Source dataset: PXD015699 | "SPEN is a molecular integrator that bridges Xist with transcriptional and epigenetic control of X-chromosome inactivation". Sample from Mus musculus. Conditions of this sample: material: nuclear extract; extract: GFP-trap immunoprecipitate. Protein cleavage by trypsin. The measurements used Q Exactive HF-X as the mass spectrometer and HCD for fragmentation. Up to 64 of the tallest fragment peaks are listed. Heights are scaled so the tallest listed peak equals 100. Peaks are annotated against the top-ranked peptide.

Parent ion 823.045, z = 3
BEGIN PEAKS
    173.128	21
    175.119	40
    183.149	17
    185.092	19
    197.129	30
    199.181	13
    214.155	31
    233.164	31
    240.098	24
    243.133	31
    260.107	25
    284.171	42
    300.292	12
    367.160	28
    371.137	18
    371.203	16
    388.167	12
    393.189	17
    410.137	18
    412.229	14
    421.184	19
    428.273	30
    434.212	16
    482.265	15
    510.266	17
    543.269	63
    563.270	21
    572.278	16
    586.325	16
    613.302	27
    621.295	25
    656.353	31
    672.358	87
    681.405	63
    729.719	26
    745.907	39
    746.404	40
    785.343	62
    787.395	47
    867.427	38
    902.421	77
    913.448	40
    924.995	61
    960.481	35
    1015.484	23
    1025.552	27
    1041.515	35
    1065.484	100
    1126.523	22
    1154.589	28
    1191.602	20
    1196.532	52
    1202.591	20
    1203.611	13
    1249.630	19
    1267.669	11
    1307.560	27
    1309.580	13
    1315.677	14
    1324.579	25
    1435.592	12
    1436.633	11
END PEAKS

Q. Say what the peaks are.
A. a2 214.16 | y2 284.17 | MQQ internal 388.17 | MYD internal 410.14 | y3 412.23 | b7-NH3++ 434.21 | b4-NH3 482.27 | y4 543.27 | b9-H2O++ 563.27 | b9++ 572.28 | y5 656.35 | y6 787.40 | b7-NH3 867.43 | y7 902.42 | b8 1015.48 | y8 1065.48 | b9-NH3 1126.52 | y9 1196.53 | y10-NH3 1307.56 | y10 1324.58

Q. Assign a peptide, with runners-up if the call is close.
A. QLKEQQEMQQMYDMIMQHK
Estimated probability: 99%
Probable second peptide in the scan: DPAHTVPELIELLQKGDGNAHSK (3+), giving y3 371.20 | b4 421.18 | y6 613.30 | b6 621.30 | y9 913.45 | b9 960.48 | y11 1154.59 | y12 1267.67